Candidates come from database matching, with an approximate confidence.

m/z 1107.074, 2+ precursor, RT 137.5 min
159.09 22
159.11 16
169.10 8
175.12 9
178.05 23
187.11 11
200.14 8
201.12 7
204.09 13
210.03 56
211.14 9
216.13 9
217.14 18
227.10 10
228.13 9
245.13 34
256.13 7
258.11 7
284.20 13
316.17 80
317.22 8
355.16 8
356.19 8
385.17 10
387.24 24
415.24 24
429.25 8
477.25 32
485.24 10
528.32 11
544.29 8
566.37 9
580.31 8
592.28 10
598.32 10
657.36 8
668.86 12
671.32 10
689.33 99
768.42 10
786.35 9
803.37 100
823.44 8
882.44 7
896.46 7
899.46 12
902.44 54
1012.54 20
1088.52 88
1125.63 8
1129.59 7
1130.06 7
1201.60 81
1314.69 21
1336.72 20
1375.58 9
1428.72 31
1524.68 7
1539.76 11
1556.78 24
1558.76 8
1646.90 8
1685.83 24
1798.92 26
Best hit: MLAVLEQNILWVNPDC[Carbamidomethyl]GLK
Conf.: 99%
Could also be: none in contention
Modifications: carbamidomethylation on C16
Elemental formula: C99H161N25O28S2
Theoretical neutral mass: 2212.1384 Da
Neutral mass: 2212.133 Da
Order not shown by the fragments: M1-L2, G17-K19
Assignments:
- imm. W, 159.09
- internal-NI-CO, 200.14
- a2, 217.14
- internal-NI, 228.13
- b2, 245.13
- internal-EQ, 258.11
- internal-LAV, 284.20
- b3, 316.17
- y3, 317.22
- internal-QNI, 356.19
- a4, 387.24
- b4, 415.24
- y4, 477.25
- internal-LEQN, 485.24
- b5, 528.32
- y5, 592.28
- b6, 657.36
- y6-H2O, 671.32
- y6, 689.33
- y7-NH3, 786.35
- y7, 803.37
- b8-NH3, 882.44
- b8, 899.46
- y8, 902.44
- b9, 1012.54
- y9, 1088.52
- b10, 1125.63
- y10, 1201.60
- y11, 1314.69
- y12, 1428.72
- y13-NH3, 1539.76
- y13, 1556.78
- y14, 1685.83
- y15, 1798.92

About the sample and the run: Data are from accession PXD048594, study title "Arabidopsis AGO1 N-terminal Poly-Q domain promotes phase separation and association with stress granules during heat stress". Species of origin: Arabidopsis thaliana. GFP-trap magnetic IP from ground seedlings, on-bead trypsin digestion, nanoLC-MS/MS on Q Exactive Plus with EASY-nanoLC 1000; Mascot and Proline spectral counts. Digest: trypsin. Instrument = Q Exactive Plus.